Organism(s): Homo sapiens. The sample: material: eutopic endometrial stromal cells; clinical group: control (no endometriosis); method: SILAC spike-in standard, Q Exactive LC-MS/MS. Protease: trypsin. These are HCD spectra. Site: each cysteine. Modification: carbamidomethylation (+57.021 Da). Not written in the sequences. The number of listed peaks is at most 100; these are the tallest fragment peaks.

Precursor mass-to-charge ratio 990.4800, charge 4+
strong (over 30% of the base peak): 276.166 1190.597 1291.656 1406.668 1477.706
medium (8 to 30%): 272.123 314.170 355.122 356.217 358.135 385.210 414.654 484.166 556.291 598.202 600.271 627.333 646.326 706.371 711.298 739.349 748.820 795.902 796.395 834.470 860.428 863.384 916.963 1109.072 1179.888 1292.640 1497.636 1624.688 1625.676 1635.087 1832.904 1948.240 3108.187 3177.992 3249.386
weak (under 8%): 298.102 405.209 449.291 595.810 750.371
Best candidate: EEGGENLDQAREDAQVAAEILEIADTPSGDKTSLETR picked at isotope +1
Assignment confidence: fairly confident
Runners-up: none
Modifications: none | Elemental formula: C162H265N47O68 | Calculated monoisotopic mass: 3956.8723 Da | Intensity explained: 77% | Cleavages seen: 13 of 36 | Protein match: Annexin A6 (ANXA6, P08133) | Species: Homo sapiens
Peak identities: 1190.60 y11; 276.17 y2; 1477.71 y14; 1406.67 y13; 1291.66 y12; 711.30 b7-H2O; 1625.68 b15-NH3; 916.96 y17(2+); 860.43 y16(2+); 706.37 y6; 272.12 internal AAE; 834.47 y7; 356.22 internal EIL; 484.17 b5-H2O; 1624.69 b15-H2O; 795.90 y15(2+); 1109.07 y21(2+); 600.27 b11(2+); 314.17 internal AEI; 646.33 y12(2+); 385.21 internal AAEI; 355.12 b4-H2O; 1832.90 y17; 748.82 b14-H2O(2+); 598.20 b6-H2O; 358.14 internal GGEN; 739.35 y14(2+); 595.81 y11(2+); 405.21 y3; 298.10 b3-H2O